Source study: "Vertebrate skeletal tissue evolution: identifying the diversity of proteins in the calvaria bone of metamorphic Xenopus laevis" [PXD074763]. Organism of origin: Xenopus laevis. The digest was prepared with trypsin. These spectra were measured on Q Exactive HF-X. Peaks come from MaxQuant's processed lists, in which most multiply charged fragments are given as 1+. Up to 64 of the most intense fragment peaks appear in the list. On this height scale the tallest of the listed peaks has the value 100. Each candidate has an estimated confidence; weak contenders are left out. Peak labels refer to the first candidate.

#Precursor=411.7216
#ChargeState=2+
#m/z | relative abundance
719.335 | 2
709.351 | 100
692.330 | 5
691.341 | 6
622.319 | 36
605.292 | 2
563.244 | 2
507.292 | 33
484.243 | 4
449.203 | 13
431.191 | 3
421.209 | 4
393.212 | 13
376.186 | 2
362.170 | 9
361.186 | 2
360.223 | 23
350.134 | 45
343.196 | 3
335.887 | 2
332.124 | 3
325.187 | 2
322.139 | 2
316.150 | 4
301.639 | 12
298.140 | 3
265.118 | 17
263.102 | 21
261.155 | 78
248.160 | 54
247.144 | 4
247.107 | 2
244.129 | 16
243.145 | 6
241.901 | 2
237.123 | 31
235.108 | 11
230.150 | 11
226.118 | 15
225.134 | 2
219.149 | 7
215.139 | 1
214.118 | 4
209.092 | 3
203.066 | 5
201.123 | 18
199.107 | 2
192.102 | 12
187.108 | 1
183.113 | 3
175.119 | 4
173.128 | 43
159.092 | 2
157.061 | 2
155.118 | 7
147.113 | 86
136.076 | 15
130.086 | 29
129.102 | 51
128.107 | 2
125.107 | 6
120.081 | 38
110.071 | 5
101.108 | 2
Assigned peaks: 147.113 (y1), 261.155 (y2), 360.223 (y3), 507.292 (y4), 622.319 (y5), 709.351 (y6), 201.123 (b2), 316.150 (b3), 129.102 (y1-18), 130.086 (y1-17), 243.145 (y2-18), 244.129 (y2-17), 343.196 (y3-17), 605.292 (y5-17), 691.341 (y6-18), 692.330 (y6-17), 183.113 (b2-18), 298.140 (b3-18), 173.128 (a2), 203.066 (SD internal), 214.118 (VN internal), 219.149 (FV-28 internal), 235.108 (DF-28 internal), 247.144 (FV internal), 263.102 (DF internal), 332.124 (SDF-18 internal), 350.134 (SDF internal), 361.186 (FVN internal), 362.170 (DFV internal), 449.203 (SDFV internal), 101.108 (K immonium), 120.081 (F immonium)
Proposed peptide: LSDFVNK
Est. probability: 99%
Lower-ranked matches: none close
Monoisotopic mass: 821.4283 Da | Error: +0.4 ppm | Explained intensity: 74% | Cleavages seen: 6 of 6 | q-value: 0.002